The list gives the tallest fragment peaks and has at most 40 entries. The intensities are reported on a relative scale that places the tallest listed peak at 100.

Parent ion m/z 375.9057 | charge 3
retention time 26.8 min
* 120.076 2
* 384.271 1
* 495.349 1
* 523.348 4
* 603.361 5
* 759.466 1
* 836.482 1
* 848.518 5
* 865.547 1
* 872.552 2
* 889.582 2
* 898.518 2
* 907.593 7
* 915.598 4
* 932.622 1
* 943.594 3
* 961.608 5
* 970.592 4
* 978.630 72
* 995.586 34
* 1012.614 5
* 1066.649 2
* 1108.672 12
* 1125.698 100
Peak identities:
603.361: y_5
759.466: y_6
1012.614: y_8
523.348: b_4
889.582: b_7
995.586: y_8-NH3
872.552: b_7-NH3
943.594: b_8-NH3
495.349: a_4
1125.698: parent
Match: LPRRPLRAF - 99%
Mods: none
Monoisotopic mass: 1124.6931 Da
Explained intensity: 57%
From protein: TRAF-type zinc finger domain-containing protein 1 (TRAFD1, O14545)
Species: Homo sapiens
Precursor neutral mass: 1124.695 Da
Residues the ladder does not order: P2-R3, P5-R7, A8-F9

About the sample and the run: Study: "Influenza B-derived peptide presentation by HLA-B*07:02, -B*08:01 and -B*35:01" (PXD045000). The origin of the sample is Homo sapiens. Sample details: strain: C1R.B*07:02; material: B-lymphoblastoid cells; genotype: transfected with HLA-B*07:02; treatment: uninfected; extract: HLA class I peptides immunopurified with W6/32 antibody; fraction: pool 7. Peptides analyzed as is, no protease digest. Spectrometer: Q Exactive.